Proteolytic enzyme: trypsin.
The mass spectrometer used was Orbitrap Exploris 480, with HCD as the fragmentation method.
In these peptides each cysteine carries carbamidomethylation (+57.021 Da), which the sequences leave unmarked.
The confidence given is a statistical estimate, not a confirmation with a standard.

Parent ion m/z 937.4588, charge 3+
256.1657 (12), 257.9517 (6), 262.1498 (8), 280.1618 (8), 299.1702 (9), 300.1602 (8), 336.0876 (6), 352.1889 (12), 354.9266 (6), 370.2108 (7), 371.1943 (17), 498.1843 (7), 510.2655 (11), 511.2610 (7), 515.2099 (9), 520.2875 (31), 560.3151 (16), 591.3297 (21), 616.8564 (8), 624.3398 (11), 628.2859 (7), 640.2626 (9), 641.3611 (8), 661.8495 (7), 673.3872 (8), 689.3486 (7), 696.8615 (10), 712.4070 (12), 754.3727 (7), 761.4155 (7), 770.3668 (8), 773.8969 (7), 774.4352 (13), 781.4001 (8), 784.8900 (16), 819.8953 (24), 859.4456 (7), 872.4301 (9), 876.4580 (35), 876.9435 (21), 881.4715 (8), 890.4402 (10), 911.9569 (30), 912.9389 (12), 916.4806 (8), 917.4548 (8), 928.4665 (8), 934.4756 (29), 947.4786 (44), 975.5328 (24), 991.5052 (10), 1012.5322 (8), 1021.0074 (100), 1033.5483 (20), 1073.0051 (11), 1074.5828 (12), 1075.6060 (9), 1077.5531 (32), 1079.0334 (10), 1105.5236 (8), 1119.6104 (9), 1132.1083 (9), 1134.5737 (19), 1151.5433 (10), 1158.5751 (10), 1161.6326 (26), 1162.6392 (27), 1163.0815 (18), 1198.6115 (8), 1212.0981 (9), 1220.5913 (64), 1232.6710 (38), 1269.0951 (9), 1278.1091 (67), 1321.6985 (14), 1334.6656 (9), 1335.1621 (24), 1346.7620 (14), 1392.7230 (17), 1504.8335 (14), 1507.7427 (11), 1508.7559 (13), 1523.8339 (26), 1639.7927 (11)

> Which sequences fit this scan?
AALDN(+0.98)GNIFAALMDACKVCTLGQLSR (99%)

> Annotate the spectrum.
b3: 256.1657
y2: 262.1498
internal LGQ: 299.1702
b4: 371.1943
y5: 560.3151
b7-NH3: 640.2626
y12 2+: 696.8615
y13 2+: 754.3727
b8: 770.3668
y7: 774.4352
y14 2+: 819.8953
y16 2+: 911.9569
y8-H2O: 916.4806
y8-NH3: 917.4548
y8: 934.4756
y17 2+: 947.4786
y18 2+: 1021.0074
y9: 1033.5483
y19 2+: 1077.5531
y20 2+: 1134.5737
y10: 1161.6326
y10 iso1: 1162.6392
y21 2+: 1163.0815
y22-NH3 2+: 1212.0981
y22 2+: 1220.5913
y23-H2O 2+: 1269.0951
y23 2+: 1278.1091
y24 2+: 1334.6656
y24 2+ iso1: 1335.1621
y12: 1392.7230
y13: 1507.7427
y13 iso1: 1508.7559